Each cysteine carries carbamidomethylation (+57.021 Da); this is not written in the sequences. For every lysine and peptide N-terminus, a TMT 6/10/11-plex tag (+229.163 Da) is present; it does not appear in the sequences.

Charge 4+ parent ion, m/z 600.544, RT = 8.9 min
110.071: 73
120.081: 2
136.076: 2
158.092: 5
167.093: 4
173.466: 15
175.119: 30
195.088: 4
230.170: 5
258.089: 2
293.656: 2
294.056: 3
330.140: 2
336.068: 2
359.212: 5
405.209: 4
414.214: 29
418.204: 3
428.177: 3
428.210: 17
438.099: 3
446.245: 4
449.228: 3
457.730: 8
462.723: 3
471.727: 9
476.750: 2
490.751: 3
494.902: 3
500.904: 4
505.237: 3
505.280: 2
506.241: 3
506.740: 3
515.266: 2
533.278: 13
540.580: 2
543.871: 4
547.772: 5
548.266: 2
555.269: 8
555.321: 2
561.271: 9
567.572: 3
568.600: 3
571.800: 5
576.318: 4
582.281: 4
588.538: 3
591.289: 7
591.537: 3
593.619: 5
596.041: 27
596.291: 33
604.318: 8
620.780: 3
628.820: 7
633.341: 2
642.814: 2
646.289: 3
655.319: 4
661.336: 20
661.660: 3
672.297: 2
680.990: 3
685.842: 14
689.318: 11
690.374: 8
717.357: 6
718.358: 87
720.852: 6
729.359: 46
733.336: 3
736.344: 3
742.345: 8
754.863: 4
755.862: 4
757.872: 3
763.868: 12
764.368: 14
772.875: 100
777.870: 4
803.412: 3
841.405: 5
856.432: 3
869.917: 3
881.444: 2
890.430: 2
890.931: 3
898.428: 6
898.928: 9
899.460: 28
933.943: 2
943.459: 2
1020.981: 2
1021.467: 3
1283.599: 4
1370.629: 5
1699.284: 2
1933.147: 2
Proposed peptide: ESSAGGHSSNNSRPISPSAGDR - high, 99%
Modifications: only the fixed ones | Calculated monoisotopic mass: 2398.1424 Da | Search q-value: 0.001 | Protein match: Putative GTP binding protein (CTHT_0001700, G0RZ49) | Location: 306-327 | Species: Chaetomium thermophilum
Interpreted peaks: 110.071 = imm H, 158.092 = y1-NH3, 167.093 = int GH-CO, 175.119 = y1, 195.088 = int GH, 230.170 = tag ion, 330.140 = y3-NH3, 359.212 = b1, 418.204 = y4, 428.177 = int PSAGD, 428.210 = b7++, 446.245 = b2, 462.723 = b8-H2O++, 471.727 = b8++, 500.904 = b13+++, 505.237 = y5, 505.280 = a3, 506.241 = b9-H2O++, 506.740 = b9-H2O++ 13C, 515.266 = b3-H2O, 533.278 = b3, 561.271 = y16+++, 571.800 = y11++, 576.318 = a4, 596.041 = p-H2O++++, 596.291 = p-NH3++++, 604.318 = b4, 628.820 = y12++, 633.341 = a5, 661.336 = b5, 672.297 = y7-NH3, 680.990 = y21+++, 685.842 = y13++, 689.318 = y7, 718.358 = b6, 720.852 = y14-NH3++, 729.359 = y14++, 742.345 = b21+++, 763.868 = y15-H2O++, 764.368 = y15-NH3++, 772.875 = y15++, 841.405 = y16++, 869.917 = y17++, 881.444 = y9-H2O, 890.430 = b16-H2O++, 890.931 = b16-NH3++, 898.428 = y18++, 898.928 = y18++ 13C, 899.460 = y9, 933.943 = y19++, 1020.981 = y21++

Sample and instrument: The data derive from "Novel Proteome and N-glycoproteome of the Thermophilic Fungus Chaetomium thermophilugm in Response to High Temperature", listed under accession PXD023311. The origin of the sample is Thermochaetoides thermophila. The sample: strain: CGMCC 3.17990; material: mycelium; medium: CCM medium; time: 3 days growth; temperature: 30, 50 and 55 °C mixed in one TMT set; fraction: 2. The digesting enzyme was trypsin. Peptides were fragmented with HCD and the spectra were recorded on Q Exactive Plus.